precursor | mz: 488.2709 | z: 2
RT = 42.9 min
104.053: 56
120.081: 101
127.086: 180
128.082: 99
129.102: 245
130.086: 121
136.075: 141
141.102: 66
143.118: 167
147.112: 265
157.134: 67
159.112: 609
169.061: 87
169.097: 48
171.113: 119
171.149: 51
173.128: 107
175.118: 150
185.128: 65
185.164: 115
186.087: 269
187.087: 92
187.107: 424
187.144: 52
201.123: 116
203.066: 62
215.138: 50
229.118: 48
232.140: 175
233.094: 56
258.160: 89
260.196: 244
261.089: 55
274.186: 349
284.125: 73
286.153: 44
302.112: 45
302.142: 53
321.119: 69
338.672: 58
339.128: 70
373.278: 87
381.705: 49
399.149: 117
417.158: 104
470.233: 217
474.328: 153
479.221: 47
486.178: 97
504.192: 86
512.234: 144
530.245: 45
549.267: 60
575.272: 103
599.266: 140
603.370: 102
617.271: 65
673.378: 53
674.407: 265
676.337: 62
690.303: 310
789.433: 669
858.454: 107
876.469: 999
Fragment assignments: 147.112 y1 +K | 260.196 y2 +L | 373.278 y3 +I | 474.328 y4 +T | 603.370 y5 +E | 674.407 y6 +A | 789.433 y7 +D | 876.469 y8 +S | 187.107 b2 +VS | 129.102 y1-H2O | 130.086 y1-NH3 | 858.454 y8-H2O | 169.097 b2-H2O | 284.125 b3-H2O | 159.112 a2 | 187.144 int. TI-CO | 203.066 int. SD | 215.138 int. TI | 417.158 int. DAET
Matches:
1. VSDAETILK, probability 0.99
Mods: none
Chemical formula: C42H74N10O16
Precursor error: -1.2 ppm
Cleavages seen: 8 of 8
Source protein: Glutaredoxin-dependent peroxiredoxin (AXG93_3217s1600, A0A176VXN0)
Protein positions: 215-223
Measured neutral mass: 974.527 Da
Order not shown by the fragments: none

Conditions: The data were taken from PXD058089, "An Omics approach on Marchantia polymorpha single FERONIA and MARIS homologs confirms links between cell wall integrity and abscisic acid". Source organism: Marchantia polymorpha. Sample conditions: run type: fraction series; material: thallus with rhizoids; pooled conditions: Tak-1, Tak-2, Mpfer-1, Mpmri-1; extract: strong cation exchange fractionation; fraction: SCX fraction 5. Digestion of the proteins employed trypsin. Tandem mass spectra were obtained on Q Exactive Plus by means of HCD fragmentation.